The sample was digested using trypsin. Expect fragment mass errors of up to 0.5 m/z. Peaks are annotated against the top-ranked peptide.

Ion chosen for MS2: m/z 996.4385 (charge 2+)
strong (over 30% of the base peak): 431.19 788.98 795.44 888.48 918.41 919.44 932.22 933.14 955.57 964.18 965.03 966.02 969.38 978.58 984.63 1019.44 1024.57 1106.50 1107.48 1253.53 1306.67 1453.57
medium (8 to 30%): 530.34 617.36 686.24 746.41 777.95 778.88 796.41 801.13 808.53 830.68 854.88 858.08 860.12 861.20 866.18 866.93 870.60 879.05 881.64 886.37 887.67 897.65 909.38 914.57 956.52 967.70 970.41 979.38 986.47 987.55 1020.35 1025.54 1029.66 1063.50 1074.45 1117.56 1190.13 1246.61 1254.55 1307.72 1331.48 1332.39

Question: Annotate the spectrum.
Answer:
ion	m/z
y(11)	1106.50
y(9)	918.41
y(12)	1253.53
y(11) iso1	1107.48
y(9) iso1	919.44
y(10)	1019.44
y(14)	1453.57
y(4)	431.19
y(12) iso1	1254.55
y(7)	746.41
y(6)	617.36
p-H2O^2	987.55
b(11)	1246.61
y(5)	530.34
b(7)	886.37
y(10) iso1	1020.35
b(9)	1074.45

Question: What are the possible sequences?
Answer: LM[Oxidation]YDSLM[Oxidation]STGDESVANAR
Match confidence: 99%
Lower-ranked matches: none

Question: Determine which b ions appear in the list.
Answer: b7, b9 and b11.

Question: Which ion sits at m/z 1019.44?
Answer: The peak at m/z 1019.44 is assigned to y(10), which represents the last 10 residues (TGDESVANAR), charge 1+.

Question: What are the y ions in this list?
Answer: y4, y5, y6, y7, y9, y10, y11, y12 and y14.

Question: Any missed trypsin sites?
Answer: Zero missed sites.